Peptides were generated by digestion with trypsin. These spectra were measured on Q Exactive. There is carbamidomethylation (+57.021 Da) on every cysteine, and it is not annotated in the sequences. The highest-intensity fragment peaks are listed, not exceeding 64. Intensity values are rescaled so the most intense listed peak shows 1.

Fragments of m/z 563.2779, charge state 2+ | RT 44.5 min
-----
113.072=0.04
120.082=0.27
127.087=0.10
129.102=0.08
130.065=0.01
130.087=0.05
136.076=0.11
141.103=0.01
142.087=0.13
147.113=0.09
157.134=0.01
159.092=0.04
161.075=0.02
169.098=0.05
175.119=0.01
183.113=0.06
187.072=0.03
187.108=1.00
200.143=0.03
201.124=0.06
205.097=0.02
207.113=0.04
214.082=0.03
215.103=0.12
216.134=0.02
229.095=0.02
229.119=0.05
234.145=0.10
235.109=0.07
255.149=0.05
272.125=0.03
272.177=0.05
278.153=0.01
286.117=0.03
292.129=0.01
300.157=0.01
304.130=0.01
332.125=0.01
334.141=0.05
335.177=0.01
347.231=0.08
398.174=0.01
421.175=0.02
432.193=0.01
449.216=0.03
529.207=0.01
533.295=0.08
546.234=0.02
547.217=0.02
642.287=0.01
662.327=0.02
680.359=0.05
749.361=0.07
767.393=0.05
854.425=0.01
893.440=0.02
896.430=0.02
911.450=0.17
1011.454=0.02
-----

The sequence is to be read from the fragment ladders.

Neutral precursor mass: 1124.541 Da, from m/z 563.2779 at charge 2+.

y series, C-terminal end first, starting from the mass of water plus a proton (19.018):
y1 147.113: +128.095 = K
y2 234.145: +87.032 = S
y3 347.231: +113.086 = L/I
y ion 533.295: +186.064 = possibly W, or A + D, or E + G (order not shown)
y ion 680.359: +147.064 = F
y ion 767.393: +87.034 = S
y ion 854.425: +87.032 = S
y ion 911.450: +57.025 = G
From the final y ion to the whole peptide (MH+): 214.10 = possibly D + V (order not shown)

b series, reading in from the N-terminus, initial value a proton (1.007):
b2 215.103: +214.096 = possibly D + V (order not shown)
b3 272.125: +57.022 = G

These singly charged ions give only part of the sequence: <gap 214.096>GSSF<gap 186.064>LSK. L = Leu or Ile.

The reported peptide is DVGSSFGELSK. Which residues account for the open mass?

214.096 = DV (calculated 214.095)
186.064 = GE (calculated 186.064)
Whole peptide: calculated 1124.535 Da, measured 1124.541.

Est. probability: 99%
Labelled peaks:
187.108,a(2)
120.082,F immonium
911.450,y(9)
215.103,b(2)
234.145,y(2)
147.113,y(1)
347.231,y(3)
129.102,y(1)-H2O
533.295,y(5)
235.109,int. SF
201.124,int. LS
183.113,int. LS-H2O
130.087,y(1)-NH3
767.393,y(7)
334.141,int. FGE
680.359,y(6)
207.113,int. SF-CO
187.072,int. GE
272.125,b(3)
205.097,int. FG
893.440,y(9)-H2O
216.134,y(2)-H2O
421.175,int. SFGE
854.425,y(8)
300.157,int. GEL
292.129,int. SFG